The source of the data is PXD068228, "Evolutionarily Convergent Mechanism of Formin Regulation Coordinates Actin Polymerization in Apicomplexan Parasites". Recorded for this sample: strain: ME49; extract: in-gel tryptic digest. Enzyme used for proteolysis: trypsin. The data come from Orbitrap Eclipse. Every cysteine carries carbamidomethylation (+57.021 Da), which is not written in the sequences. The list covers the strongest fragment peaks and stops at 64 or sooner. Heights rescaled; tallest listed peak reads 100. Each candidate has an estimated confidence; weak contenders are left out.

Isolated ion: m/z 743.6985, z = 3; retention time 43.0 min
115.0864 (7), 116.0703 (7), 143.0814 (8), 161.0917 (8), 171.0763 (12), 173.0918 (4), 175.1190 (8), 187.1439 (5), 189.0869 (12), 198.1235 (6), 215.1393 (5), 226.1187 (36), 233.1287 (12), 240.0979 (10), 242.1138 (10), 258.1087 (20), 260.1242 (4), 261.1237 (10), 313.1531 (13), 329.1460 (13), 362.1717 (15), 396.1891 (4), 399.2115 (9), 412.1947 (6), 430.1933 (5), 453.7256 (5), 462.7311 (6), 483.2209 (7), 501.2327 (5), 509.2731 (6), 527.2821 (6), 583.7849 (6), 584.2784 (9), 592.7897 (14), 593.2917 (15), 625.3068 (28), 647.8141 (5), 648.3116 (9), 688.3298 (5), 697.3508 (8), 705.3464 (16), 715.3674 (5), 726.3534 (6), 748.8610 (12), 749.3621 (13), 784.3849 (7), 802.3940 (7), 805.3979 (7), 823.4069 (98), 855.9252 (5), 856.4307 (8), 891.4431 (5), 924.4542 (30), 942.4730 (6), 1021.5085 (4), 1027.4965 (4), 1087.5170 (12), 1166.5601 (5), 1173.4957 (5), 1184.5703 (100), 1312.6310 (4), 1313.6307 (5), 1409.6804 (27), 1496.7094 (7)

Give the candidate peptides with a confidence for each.
1. STSATATLSPQPYTPTPESHR (almost certain)

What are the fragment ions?
  161.0917 a2
  171.0763 b2-18
  173.0918 AT internal
  175.1190 y1
  187.1439 TL-28 internal
  189.0869 b2
  198.1235 PQ-28 internal
  215.1393 TL internal
  226.1187 PQ internal
  233.1287 PY-28 internal
  242.1138 TSA-18 internal
  258.1087 b3-18
  260.1242 TSA internal
  261.1237 PY internal
  313.1531 y5^2
  329.1460 b4-18
  362.1717 PYT internal
  399.2115 y3
  430.1933 b5-18
  453.7256 y8-18^2
  462.7311 y8^2
  501.2327 b6-18
  583.7849 y10-18^2
  584.2784 y10-17^2
  592.7897 y10^2
  593.2917 y10^2+i
  625.3068 y5
  647.8141 y11-18^2
  705.3464 y12^2
  715.3674 b8-18
  726.3534 y6
  748.8610 y13^2
  749.3621 y13^2+i
  802.3940 b9-18
  805.3979 y14^2
  823.4069 y7
  855.9252 y15^2
  856.4307 y15^2+i
  891.4431 y16^2
  924.4542 y8
  1027.4965 b11-18
  1087.5170 y9
  1166.5601 y10-18
  1184.5703 y10
  1312.6310 y11
  1313.6307 y11+i
  1409.6804 y12
  1496.7094 y13

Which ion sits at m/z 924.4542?
The signal at m/z 924.4542 corresponds to y8, namely the last 8 residues (TPTPESHR), charge 1+.

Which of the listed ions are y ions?
y1, y3, y5, y6, y7, y8, y9, y10, y11, y12, y13, y14, y15 and y16.

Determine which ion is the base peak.
m/z: 1184.5703 | Ion: y10 | Description: the last 10 residues (PYTPTPESHR), charge 1+

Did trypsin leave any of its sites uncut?
No site was missed.